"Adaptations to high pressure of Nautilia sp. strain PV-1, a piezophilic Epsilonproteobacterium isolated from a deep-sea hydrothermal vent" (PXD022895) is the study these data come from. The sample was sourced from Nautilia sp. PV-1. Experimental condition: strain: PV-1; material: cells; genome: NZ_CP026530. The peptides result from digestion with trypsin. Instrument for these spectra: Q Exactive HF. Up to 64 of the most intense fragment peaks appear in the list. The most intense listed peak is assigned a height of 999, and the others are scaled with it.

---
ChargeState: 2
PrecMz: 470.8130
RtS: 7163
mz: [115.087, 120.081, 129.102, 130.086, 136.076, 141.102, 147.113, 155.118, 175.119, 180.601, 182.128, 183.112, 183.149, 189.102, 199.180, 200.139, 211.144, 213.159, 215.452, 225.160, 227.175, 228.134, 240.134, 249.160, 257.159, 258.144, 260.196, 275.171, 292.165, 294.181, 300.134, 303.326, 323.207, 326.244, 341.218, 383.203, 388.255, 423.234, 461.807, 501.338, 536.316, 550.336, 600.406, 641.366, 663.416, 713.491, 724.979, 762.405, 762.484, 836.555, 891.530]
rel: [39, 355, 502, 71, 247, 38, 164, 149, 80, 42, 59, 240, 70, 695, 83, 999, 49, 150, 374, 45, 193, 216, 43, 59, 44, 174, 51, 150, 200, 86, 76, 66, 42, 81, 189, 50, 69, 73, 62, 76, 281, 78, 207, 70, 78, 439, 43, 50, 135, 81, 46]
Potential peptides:
- NILVLIQK (confidence 0.99)
PTMs: none
Formula: C44H81N11O11
Share of listed intensity explained: 44%
Cleavages seen: 6 of 7
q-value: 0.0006
Order taken from the database: N1-I2
Ions assigned: y(1)-H2O = 129.102 | y(1)-NH3 = 130.086 | y(1) = 147.113 | a(2) = 200.139 | b(2) = 228.134 | y(2)-H2O = 257.159 | y(2)-NH3 = 258.144 | y(2) = 275.171 | b(3)-H2O = 323.207 | internal ILV = 326.244 | b(3) = 341.218 | y(3) = 388.255 | p-H2O(2+) = 461.807 | y(4) = 501.338 | y(5) = 600.406 | y(6) = 713.491